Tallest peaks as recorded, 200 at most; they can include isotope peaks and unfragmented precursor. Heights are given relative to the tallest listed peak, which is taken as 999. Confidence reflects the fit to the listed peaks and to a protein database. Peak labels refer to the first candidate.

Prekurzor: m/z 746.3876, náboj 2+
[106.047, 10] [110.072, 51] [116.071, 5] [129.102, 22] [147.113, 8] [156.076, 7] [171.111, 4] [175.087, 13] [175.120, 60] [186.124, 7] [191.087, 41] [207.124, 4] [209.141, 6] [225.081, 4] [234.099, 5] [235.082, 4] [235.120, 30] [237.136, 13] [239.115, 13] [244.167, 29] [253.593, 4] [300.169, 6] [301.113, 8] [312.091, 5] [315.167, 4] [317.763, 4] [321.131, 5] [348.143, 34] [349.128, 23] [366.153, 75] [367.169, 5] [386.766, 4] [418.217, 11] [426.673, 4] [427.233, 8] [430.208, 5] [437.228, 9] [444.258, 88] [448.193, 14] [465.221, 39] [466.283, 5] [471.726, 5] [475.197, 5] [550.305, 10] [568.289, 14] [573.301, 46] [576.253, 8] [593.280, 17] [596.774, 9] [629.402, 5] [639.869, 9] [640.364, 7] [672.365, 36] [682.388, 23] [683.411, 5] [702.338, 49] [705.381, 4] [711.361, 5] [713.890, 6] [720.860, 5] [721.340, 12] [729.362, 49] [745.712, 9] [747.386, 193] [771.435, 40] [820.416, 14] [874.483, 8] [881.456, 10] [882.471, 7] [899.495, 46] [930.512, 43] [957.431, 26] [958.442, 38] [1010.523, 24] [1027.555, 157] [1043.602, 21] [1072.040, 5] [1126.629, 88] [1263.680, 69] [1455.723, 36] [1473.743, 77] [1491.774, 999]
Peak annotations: 175.120 y1 +R, 444.258 y4 +PAT, 573.301 y5 +E, 672.365 y6 +V, 771.435 y7 +V, 899.495 y8 +Q, 1027.555 y9 +Q, 1126.629 y10 +V, 1263.680 y11 +H, 366.153 b3 +NNH, 465.221 b4 +V, 593.280 b5 +Q, 721.340 b6 +Q, 820.416 b7 +V, 427.233 y4-NH3, 882.471 y8-NH3, 1010.523 y9-NH3, 348.143 b3-H2O, 349.128 b3-NH3, 448.193 b4-NH3, 576.253 b5-NH3, 437.228 a4, 1491.774 precursor, 110.072 imm(H)
First choice: NNHVQQVVEPATR
Certainty: 99%
Close rivals: none found
Calculated mass: 1490.7590 Da; Precursor error: +1.1 ppm; Bond coverage: 9 of 12; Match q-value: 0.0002; Source protein: Stage V sporulation protein D (spoVD, A0ABY3ZBL0); Location: 52-64; Precursor neutral mass: 1490.761 Da

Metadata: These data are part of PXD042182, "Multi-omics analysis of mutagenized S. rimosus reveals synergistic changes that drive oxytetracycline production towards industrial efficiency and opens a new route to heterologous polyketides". Taxon: Streptomyces rimosus subsp. rimosus. Enzyme used for proteolysis: trypsin. For these measurements the instrument was Q Exactive HF. Peaks come from MaxQuant's processed lists, in which most multiply charged fragments are given as 1+.